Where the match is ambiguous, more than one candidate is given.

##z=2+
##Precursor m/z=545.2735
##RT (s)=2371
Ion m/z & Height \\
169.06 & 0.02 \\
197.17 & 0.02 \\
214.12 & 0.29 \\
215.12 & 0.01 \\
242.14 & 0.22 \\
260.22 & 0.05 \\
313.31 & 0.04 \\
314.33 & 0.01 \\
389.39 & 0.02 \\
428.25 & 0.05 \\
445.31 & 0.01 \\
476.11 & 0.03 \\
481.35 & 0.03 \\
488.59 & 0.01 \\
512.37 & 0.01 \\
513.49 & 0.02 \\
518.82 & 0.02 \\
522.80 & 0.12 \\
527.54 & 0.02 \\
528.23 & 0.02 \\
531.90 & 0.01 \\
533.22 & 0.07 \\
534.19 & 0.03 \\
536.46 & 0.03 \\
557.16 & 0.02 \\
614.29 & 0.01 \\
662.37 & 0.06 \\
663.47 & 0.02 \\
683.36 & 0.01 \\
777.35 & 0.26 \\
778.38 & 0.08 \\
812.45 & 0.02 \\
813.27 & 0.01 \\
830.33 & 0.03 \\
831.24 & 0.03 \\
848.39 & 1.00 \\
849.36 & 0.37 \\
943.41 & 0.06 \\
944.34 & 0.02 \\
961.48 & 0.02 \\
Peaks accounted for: 214.12 a2 | 242.14 b2 | 260.22 y2 | 313.31 b3 | 428.25 b4 | 476.11 y4 | 481.35 y9++ | 533.22 y5 | 534.19 y5 13C | 536.46 parent-H2O++ | 614.29 b6 | 662.37 y6 | 663.47 y6 13C | 777.35 y7 | 778.38 y7 13C | 830.33 b8 | 848.39 y8 | 849.36 y8 13C | 943.41 b9 | 944.34 b9 13C
Top candidate: [+57.0215]-ALADEGSEIK, moderate, 80%
Precursor neutral mass: 1088.532 Da

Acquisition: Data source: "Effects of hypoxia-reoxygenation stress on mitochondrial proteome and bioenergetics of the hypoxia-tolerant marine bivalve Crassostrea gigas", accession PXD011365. Organism of origin: Magallana gigas. Recorded for this sample: material: gill mitochondria; extract: phosphoprotein-enriched mitochondrial proteins. Digestion protease: trypsin. Tandem mass spectra were obtained by CID. MS2 resolution: low (0.5 m/z tolerance).